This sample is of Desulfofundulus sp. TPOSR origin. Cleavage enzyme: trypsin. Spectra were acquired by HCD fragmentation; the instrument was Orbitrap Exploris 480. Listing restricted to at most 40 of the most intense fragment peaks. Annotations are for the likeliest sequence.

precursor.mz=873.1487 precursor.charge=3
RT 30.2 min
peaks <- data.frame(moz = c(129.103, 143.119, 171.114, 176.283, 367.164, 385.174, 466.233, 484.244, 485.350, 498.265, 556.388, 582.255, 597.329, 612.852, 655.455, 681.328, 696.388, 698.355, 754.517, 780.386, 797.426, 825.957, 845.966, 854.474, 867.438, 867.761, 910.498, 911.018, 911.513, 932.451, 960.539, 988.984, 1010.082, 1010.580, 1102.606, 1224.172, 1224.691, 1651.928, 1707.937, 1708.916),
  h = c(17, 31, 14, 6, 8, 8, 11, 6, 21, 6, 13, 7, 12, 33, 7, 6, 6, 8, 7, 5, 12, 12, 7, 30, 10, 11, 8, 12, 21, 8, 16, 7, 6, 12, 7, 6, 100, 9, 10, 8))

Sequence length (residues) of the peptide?
25 residues in total.

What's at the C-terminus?
K, that is, lysine.

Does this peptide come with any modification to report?
The answer is no.

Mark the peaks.
485.350 y4, 556.388 y5, 655.455 y6, 754.517 y7, 1224.691 y11, 612.852 y11++, 825.957 y15++, 1707.937 y16, 854.474 y16++, 911.018 y17++, 960.539 y18++, 1010.082 y19++, 1102.606 y21++, 1224.172 y23++, 171.114 b2, 698.355 b7, 797.426 b8, 910.498 b9, 129.103 y1-H2O, 845.966 y16-NH3++, 582.255 b6-NH3, 681.328 b7-NH3, 780.386 b8-NH3, 143.119 a2, 385.174 internal GPTE, 911.513 y17++ M+1, 1010.580 y19++ M+1

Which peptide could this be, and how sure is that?
1) GIENGQVVIGPTEVPDEEVVAPLKK | 99%

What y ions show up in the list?
y4, y5, y6, y7, y11, y15, y16, y17, y18, y19, y21 and y23.

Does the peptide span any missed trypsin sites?
1 in total, after K24.

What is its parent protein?
Cell fate regulator YaaT, PSP1 superfamily (Controls sporulation, competence, biofilm development) (SAMN02745219_02108, A0A1M6HUS9, Desulfofundulus thermosubterraneus), residues 39 to 63.